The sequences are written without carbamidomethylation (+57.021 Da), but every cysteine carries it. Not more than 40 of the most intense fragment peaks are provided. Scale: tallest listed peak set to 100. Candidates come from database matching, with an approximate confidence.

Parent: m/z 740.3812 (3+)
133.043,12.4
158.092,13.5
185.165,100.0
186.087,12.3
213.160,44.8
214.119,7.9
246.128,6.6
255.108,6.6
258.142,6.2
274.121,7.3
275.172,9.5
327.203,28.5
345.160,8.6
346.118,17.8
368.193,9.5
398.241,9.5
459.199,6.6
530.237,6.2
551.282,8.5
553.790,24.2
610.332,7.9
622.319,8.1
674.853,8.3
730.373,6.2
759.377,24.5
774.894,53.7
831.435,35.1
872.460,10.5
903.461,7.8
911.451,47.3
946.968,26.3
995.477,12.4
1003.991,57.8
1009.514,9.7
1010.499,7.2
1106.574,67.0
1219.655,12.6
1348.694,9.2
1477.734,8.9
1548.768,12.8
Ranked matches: {"LVNACLAEELPHIHAFEQK": 0.99}
Modified residues: only the fixed ones | Calculated monoisotopic mass: 2218.1205 Da | Precursor mass error: +0.6 ppm
Assigned peaks:
185.165 → a2
1106.574 → y9
1003.991 → y17++
774.894 → y13++
911.451 → y15++
213.160 → b2
831.435 → y14++
327.203 → b3
946.968 → y16++
759.377 → y6
553.790 → y9++
346.118 → internal-NAC
158.092 → internal-NA-CO
1548.768 → y13
1219.655 → y10
995.477 → y17-NH3++
133.043 → Imm-C(cam)
186.087 → internal-NA
872.460 → y7
1009.514 → y8
275.172 → y2
398.241 → b4
1348.694 → y11
1477.734 → y12
345.160 → internal-ACL
551.282 → y4
674.853 → y11++
622.319 → y5
610.332 → y10++
214.119 → internal-VN
274.121 → internal-CL
459.199 → internal-NACL
246.128 → internal-CL-CO
730.373 → y12-H2O++
258.142 → y2-NH3

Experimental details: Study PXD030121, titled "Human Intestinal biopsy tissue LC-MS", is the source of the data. The sample originates from Homo sapiens. Sample details: material: colon biopsy tissue; clinical group: severe ulcerative colitis; treatment: none (no infliximab history). Proteins were proteolysed with trypsin. MS2 spectra: HCD, acquired on Orbitrap Exploris 480.